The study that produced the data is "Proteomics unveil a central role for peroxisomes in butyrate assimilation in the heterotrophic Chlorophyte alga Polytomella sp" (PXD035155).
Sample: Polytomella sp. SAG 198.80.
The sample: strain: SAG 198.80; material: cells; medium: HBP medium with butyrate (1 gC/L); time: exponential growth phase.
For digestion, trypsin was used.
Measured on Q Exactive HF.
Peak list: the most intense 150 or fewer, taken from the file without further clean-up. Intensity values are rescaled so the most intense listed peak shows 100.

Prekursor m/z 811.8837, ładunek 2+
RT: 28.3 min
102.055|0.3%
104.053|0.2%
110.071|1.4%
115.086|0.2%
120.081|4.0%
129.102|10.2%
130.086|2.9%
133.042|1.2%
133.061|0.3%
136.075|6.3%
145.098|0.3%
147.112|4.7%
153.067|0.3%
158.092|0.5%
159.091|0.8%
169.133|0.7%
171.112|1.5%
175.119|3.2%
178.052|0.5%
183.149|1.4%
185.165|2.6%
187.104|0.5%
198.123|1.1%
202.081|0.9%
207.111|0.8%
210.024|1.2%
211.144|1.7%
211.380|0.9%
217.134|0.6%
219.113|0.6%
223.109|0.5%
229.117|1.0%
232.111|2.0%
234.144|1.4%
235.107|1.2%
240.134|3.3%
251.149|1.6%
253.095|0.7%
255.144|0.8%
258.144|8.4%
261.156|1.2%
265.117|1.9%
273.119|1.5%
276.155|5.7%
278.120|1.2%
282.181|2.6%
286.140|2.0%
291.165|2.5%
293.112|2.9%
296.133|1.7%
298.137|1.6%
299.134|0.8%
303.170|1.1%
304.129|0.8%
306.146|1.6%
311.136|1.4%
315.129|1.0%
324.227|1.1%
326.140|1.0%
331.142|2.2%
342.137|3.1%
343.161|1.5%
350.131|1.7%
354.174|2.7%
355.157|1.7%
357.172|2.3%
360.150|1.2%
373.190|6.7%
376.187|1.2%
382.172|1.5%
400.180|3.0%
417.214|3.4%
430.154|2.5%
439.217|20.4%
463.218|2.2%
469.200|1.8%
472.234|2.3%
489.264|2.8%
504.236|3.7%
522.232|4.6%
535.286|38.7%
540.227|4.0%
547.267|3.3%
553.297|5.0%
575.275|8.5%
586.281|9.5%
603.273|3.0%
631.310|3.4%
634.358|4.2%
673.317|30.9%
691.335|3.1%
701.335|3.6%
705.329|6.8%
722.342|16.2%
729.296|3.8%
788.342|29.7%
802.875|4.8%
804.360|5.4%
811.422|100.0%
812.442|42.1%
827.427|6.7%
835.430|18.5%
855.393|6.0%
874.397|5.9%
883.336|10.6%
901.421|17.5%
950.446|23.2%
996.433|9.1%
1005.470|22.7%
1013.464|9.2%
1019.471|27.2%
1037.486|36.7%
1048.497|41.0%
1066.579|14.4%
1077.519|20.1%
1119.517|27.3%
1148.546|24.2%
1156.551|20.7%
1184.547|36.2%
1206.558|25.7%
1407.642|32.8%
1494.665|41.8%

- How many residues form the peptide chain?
  The peptide has 14 residues.

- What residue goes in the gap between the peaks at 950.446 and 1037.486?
  Difference 87.040, in line with serine (S) (residue mass 87.032).

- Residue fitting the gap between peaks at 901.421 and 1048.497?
  A residue mass of 147.068, that of phenylalanine (F), matches the observed gap of 147.076.

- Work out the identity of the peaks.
  147.112 -> y1 +K, 276.155 -> y2 +E, 439.217 -> y3 +Y, 586.281 -> y4 +F, 673.317 -> y5 +S, 788.342 -> y6 +D, 901.421 -> y7 +L, 1048.497 -> y8 +F, 1119.517 -> y9 +A, 1206.558 -> y10 +S, 1407.642 -> y12 +SN, 1494.665 -> y13 +S, 303.170 -> b3 +KSS, 417.214 -> b4 +N, 504.236 -> b5 +S, 575.275 -> b6 +A, 722.342 -> b7 +F, 835.430 -> b8 +L, 950.446 -> b9 +D, 1037.486 -> b10 +S, 1184.547 -> b11 +F, 129.102 -> y1-H2O, 130.086 -> y1-NH3, 258.144 -> y2-H2O, 198.123 -> b2-H2O, 286.140 -> b3-NH3, 400.180 -> b4-NH3, 705.329 -> b7-NH3, 1019.471 -> b10-H2O, 1156.551 -> a11, 802.875 -> precursor-H2O^2+, 202.081 -> internal SN, 207.111 -> internal SF-CO, 219.113 -> internal AF, 229.117 -> internal LD, 235.107 -> internal SF, 261.156 -> internal FL, 265.117 -> internal YE-CO, 273.119 -> internal NSA, 293.112 -> internal YE, 306.146 -> internal SAF, 311.136 -> internal FY, 350.131 -> internal DSF, 360.150 -> internal SNSA, 376.187 -> internal FLD, 463.218 -> internal FLDS, 102.055 -> imm(E), 120.081 -> imm(F), 136.075 -> imm(Y)

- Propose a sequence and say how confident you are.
  - KSSNSAFLDSFYEK (confidence 0.99)

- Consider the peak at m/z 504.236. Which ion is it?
  m/z 504.236 is due to b5, that is, the first 5 residues (KSSNS), charge 1+.

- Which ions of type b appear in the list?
  b3, b4, b5, b6, b7, b8, b9, b10 and b11.

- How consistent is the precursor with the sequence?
  With a calculated m/z of 811.8885, the error comes to -5.9 ppm.